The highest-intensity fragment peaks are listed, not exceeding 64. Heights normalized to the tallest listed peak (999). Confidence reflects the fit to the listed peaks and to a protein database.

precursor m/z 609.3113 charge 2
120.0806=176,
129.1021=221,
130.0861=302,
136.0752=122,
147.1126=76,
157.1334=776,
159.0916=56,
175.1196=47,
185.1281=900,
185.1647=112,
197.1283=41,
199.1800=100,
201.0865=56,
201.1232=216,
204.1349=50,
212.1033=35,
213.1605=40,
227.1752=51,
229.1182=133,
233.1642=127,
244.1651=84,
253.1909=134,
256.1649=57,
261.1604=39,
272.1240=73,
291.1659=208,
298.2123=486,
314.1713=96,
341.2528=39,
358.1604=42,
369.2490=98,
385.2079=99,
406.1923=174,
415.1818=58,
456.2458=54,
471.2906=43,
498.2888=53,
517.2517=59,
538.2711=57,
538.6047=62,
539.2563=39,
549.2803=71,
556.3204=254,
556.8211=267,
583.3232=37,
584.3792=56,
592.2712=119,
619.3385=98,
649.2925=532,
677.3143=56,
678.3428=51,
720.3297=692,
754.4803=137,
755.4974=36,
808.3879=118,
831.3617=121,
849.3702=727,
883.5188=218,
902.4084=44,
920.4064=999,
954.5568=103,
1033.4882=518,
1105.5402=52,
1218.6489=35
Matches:
1. ALLAEAGWDSGK: firm, 99%
Elemental formula: C54H84N14O18
Calculated monoisotopic mass: 1216.6088 Da
Mass error: -0.6 ppm
Backbone bonds with an ion: 10 of 11
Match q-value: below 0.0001
From protein: ABC transporter, substrate-binding protein, family 5 (CLOSTASPAR_06236, C0DAD3)
Position in protein: 302-313
Precursor neutral mass: 1216.608 Da
Residues the ladder does not order: A1-L2
Labelled peaks: 147.1126: y1; 204.1349: y2; 291.1659: y3; 406.1923: y4; 592.2712: y5; 649.2925: y6; 720.3297: y7; 849.3702: y8; 920.4064: y9; 1033.4882: y10; 517.2517: y10 2+; 185.1281: b2; 298.2123: b3; 369.2490: b4; 498.2888: b5; 129.1021: y1-H2O; 130.0861: y1-NH3; 831.3617: y8-H2O; 157.1334: a2; 341.2528: a4; 199.1800: int LL-CO; 201.0865: int AE; 227.1752: int LL; 272.1240: int AEA; 314.1713: int LAE; 385.2079: int LAEA; 159.0916: imm. W

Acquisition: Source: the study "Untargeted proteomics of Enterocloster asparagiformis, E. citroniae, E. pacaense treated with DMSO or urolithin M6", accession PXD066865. Recorded for this sample: material: cell lysate; treatment: vehicle (DMSO); time: 4 h. Proteolysis was carried out with trypsin. Measurements were performed with Orbitrap Fusion as the instrument.